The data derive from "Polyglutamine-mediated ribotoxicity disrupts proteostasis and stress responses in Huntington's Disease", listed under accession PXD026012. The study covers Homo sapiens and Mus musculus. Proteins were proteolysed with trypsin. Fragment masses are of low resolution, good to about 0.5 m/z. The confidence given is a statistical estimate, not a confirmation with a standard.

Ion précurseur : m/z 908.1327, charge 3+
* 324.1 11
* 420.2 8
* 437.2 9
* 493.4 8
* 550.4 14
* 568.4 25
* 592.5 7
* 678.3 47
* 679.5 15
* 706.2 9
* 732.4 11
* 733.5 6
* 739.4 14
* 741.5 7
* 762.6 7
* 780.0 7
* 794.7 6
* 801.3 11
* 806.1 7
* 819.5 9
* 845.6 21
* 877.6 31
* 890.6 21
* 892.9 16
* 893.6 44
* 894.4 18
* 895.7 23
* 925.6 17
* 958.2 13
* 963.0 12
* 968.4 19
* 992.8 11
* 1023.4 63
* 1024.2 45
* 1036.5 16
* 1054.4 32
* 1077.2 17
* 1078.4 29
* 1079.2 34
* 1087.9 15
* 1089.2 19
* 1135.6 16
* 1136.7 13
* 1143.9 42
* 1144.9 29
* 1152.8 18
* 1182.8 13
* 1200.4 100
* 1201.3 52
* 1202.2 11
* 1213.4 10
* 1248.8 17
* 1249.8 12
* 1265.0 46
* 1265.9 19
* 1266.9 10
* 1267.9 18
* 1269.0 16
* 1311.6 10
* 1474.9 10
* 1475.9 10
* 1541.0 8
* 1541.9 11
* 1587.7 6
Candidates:
1) (+57.02)-HELLQPFNVLYEKEGEFVAQFK, probability 65%
2) H(+57.02)ELLQPFNVLYEKEGEFVAQFK, probability 20%
Too few site-determining ions to place the modification firmly.
Precursor neutral mass: 2721.376 Da
Ions assigned (best match): 324.1: b2, 420.2: b3-NH3, 437.2: b3, 493.4: y4, 550.4: b4, 568.4: b9++, 678.3: b5, 679.5: b5 iso1, 706.2: b11++, 739.4: y6, 890.6: b14-H2O++, 925.6: y8, 992.8: b16++, 1023.4: y17++, 1036.5: b8, 1054.4: y9, 1135.6: b9, 1136.7: b9 iso1, 1143.9: y19++, 1182.8: y10, 1200.4: y20++, 1265.0: y21++, 1311.6: y11, 1587.7: y13